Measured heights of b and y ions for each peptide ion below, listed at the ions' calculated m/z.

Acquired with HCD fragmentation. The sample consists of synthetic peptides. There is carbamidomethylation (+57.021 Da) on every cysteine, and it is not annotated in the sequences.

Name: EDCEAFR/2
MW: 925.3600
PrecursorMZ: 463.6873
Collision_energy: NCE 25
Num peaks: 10
175.119 32 y1+
245.077 7 b2+
322.187 61 y2+
341.652 48 y5++
393.224 100 y3+
399.166 6 y6++
405.107 4 b3+
522.267 69 y4+
682.298 47 y5+
797.325 11 y6+

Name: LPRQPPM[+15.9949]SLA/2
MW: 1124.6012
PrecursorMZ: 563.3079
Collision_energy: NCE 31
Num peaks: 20
203.139 22 y2+
211.144 4 b2+
290.171 8 y3+
296.682 15 b5++
345.208 15 b6++
367.245 20 b3+
418.726 67 b7++
462.242 100 b8++
495.304 59 b4+
506.766 30 y9++
518.784 29 b9++
534.259 11 y5+
592.357 19 b5+
631.312 27 y6+
689.409 4 b6+
759.371 1 y7+
836.445 44 b7+
915.472 11 y8+
923.477 60 b8+
1012.524 15 y9+

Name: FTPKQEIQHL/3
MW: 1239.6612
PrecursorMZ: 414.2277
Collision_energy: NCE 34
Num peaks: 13
132.102 13 y1+
249.123 28 b2+
269.161 100 y2+
397.219 16 y3+
448.253 22 y7++
474.271 1 b4+
496.780 27 y8++
510.303 14 y4+
547.304 4 y9++
639.346 14 y5+
731.372 2 b6+
767.405 18 y6+
895.500 14 y7+

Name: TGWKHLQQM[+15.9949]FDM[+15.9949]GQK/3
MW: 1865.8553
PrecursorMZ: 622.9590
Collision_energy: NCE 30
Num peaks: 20
147.113 100 y1+
159.076 75 b2+
332.193 25 y3+
345.156 42 b3+
426.230 92 b7++
473.251 25 b4+
479.228 92 y4+
490.259 58 b8++
563.777 42 b9++
594.255 58 y5+
610.310 33 b5+
694.824 75 b11++
697.813 42 y11++
723.394 67 b6+
741.324 92 y6+
761.861 75 y12++
854.900 42 y13++
883.411 17 y14++
888.359 33 y7+
1016.418 17 y8+

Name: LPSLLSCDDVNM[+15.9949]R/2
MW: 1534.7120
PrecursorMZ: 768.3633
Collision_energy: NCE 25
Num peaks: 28
175.119 6 y1+
211.144 14 b2+
298.176 30 b3+
322.154 3 y2+
411.260 48 b4+
436.197 13 y3+
463.179 1 y7++
506.695 3 y8++
524.344 37 b5+
535.266 15 y4+
563.237 6 y9++
611.376 8 b6+
619.779 3 y10++
650.293 14 y5+
663.295 5 y11++
711.821 100 y12++
765.320 14 y6+
771.407 2 b7+
886.434 6 b8+
925.350 27 y7+
1001.461 8 b9+
1012.382 99 y8+
1100.529 4 b10+
1125.466 44 y9+
1214.572 1 b11+
1238.550 9 y10+
1325.582 22 y11+
1422.635 2 y12+

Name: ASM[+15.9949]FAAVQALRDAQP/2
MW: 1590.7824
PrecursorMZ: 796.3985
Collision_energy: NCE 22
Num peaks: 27
116.071 11 y1+
244.129 7 y2+
306.112 4 b3+
430.193 1 y4+
453.180 5 b4+
524.217 10 b5+
581.805 7 b11++
586.294 8 y5+
595.254 11 b6+
639.319 22 b12++
674.838 39 b13++
694.323 13 b7+
699.378 4 y6+
738.867 100 b14++
770.416 6 y7+
822.381 5 b8+
893.419 6 b9+
898.474 9 y8+
997.543 7 y9+
1006.503 7 b10+
1068.580 7 y10+
1139.617 2 y11+
1162.604 6 b11+
1277.631 1 b12+
1286.685 1 y12+
1348.668 14 b13+
1476.726 7 b14+

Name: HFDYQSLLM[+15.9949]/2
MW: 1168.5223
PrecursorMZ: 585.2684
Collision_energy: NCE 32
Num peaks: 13
166.053 100 y1+
279.137 55 y2+
285.135 14 b2+
346.145 5 b5++
389.661 5 b6++
392.221 2 y3+
400.162 10 b3+
479.253 2 y4+
563.225 14 b4+
691.283 21 b5+
778.315 34 b6+
891.400 31 b7+
1004.484 12 b8+

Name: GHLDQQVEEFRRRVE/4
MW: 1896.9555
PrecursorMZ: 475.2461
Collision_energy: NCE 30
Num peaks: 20
195.088 58 b2+
276.132 6 b5++
288.172 6 y6+++
308.172 8 b3+
331.186 5 y7+++
340.162 3 b6++
407.223 5 y9+++
423.199 8 b4+
431.754 5 y6++
492.595 13 y11+++
496.275 11 y7++
530.938 23 y12+++
551.257 8 b5+
560.797 27 y8++
568.632 100 y13+++
610.331 26 y9++
674.360 13 y10++
679.316 6 b6+
738.389 8 y11++
795.903 13 y12++

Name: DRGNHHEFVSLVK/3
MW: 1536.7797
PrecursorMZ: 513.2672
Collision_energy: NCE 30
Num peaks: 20
147.113 84 y1+
246.181 24 y2+
359.162 28 b6++
359.265 3 y3+
423.684 67 b7++
443.200 11 b4+
446.297 8 y4+
479.771 76 y8++
497.218 41 b8++
545.366 7 y5+
546.752 51 b9++
548.301 8 y9++
580.259 100 b5+
590.268 75 b10++
646.810 40 b11++
692.434 29 y6+
696.344 25 b12++
717.318 4 b6+
821.477 40 y7+
958.536 7 y8+

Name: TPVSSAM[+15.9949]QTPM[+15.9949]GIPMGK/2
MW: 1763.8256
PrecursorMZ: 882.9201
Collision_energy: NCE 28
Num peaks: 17
147.113 2 y1+
199.108 4 b2+
204.134 8 y2+
298.176 5 b3+
385.208 8 b4+
432.228 100 y4+
543.277 3 b6+
602.333 3 y6+
818.371 4 b8+
832.396 2 y16++
846.421 17 y8+
919.419 12 b9+
947.469 4 y9+
1075.527 6 y10+
1333.613 19 b13+
1380.632 2 y13+
1467.664 3 y14+

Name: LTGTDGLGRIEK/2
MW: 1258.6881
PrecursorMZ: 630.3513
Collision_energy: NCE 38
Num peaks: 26
147.113 19 y1+
215.139 33 b2+
272.160 1 b3+
276.155 7 y2+
358.227 1 y6++
373.208 1 b4+
386.737 14 y7++
389.239 4 y3+
444.251 7 y8++
488.235 2 b5+
494.775 8 y9++
523.285 17 y10++
545.257 1 b6+
545.341 4 y4+
573.809 22 y11++
602.362 42 y5+
658.341 1 b7+
715.446 13 y6+
772.468 100 y7+
871.463 11 b9+
887.495 45 y8+
984.547 2 b10+
988.542 17 y9+
1045.564 80 y10+
1113.590 4 b11+
1146.611 24 y11+

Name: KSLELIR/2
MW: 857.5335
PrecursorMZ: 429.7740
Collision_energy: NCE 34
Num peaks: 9
175.119 15 y1+
216.134 3 b2+
288.203 3 y2+
329.218 1 b3+
401.287 12 y3+
530.330 17 y4+
571.345 1 b5+
643.414 34 y5+
730.446 100 y6+